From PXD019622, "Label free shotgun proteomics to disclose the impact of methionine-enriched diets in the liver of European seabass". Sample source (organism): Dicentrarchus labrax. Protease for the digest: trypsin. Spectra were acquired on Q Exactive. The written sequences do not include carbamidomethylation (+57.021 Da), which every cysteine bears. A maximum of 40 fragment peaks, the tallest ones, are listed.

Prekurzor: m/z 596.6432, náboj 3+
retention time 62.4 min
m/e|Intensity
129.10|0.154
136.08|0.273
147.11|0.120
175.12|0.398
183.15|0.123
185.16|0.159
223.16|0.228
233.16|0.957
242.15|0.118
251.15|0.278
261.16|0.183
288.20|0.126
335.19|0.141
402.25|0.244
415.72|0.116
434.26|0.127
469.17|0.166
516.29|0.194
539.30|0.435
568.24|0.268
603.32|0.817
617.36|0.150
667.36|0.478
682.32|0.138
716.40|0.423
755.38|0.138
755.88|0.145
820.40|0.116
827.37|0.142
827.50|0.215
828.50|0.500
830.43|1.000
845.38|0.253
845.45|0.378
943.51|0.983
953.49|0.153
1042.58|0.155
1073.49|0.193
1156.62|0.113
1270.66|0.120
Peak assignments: 136.08 = Y immonium, 175.12 = y1, 233.16 = a2, 242.15 = internal LQ, 261.16 = b2, 288.20 = y2, 402.25 = y3, 415.72 = y6²⁺, 539.30 = y4, 667.36 = y5, 755.38 = y12-H2O²⁺, 755.88 = y12-H2O²⁺ M+1, 830.43 = y6, 943.51 = y7, 1042.58 = y8, 1156.62 = y9, 1270.66 = y10
Best match: FLQENNVLYQHNLR - 0.99
Error: -2.1 ppm
Intensity explained: 52%
Cleavages seen: 11 of 13
Observed mass: 1786.908 Da
Another precursor seems to contribute: LASAHDSYVEISNNLR, 3+, precursor 596.97. Ions: 516.29 = y4, 603.32 = y5, 682.32 = b7, 716.40 = y6, 845.38 = b8, 845.45 = y7, 1073.49 = b10